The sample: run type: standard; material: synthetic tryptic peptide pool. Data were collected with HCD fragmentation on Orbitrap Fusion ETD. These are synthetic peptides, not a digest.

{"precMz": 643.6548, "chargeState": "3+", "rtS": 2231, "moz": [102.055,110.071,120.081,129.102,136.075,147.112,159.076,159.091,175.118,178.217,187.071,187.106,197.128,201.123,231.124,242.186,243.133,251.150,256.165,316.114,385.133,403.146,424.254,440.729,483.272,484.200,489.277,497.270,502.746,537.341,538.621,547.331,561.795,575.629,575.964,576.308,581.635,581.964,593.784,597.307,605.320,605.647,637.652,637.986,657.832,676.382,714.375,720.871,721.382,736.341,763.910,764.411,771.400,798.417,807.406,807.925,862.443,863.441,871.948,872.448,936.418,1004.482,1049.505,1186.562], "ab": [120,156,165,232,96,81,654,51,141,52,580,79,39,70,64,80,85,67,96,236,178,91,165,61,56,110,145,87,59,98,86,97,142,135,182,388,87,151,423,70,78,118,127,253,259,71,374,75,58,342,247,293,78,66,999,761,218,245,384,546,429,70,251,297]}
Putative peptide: DAESVLKHLEAC(+57.02)SSVQR (confidence 99%)
Mods: carbamidomethylation on C12
Precursor error: +0.2 ppm
Intensity explained: 68%
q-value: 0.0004
Residues the ladder does not order: S14-Q16
Interpreted peaks:
175.118 → y1+
489.277 → y4+
576.308 → y5+
736.341 → y6+
936.418 → y8+
1049.505 → y9+
1186.562 → y10+
593.784 → y10++
657.832 → y11++
714.375 → y12++
763.910 → y13++
538.621 → y14+++
871.948 → y15++
581.635 → y15+++
605.320 → y16+++
187.071 → b2+
316.114 → b3+
403.146 → b4+
440.729 → b8++
497.270 → b9++
561.795 → b10++
597.307 → b11++
798.417 → y14-H2O++
385.133 → b4-H2O+
484.200 → b5-H2O+
862.443 → b8-H2O+
159.076 → a2+
637.652 → p-H2O+++
187.106 → int. SV
242.186 → int. LK
243.133 → int. LE
251.150 → int. HL
102.055 → immonium E
110.071 → immonium H
581.964 → y15+++ 13C
605.647 → y16+++ 13C
637.986 → p-H2O+++ 13C
764.411 → y13++ 13C
872.448 → y15++ 13C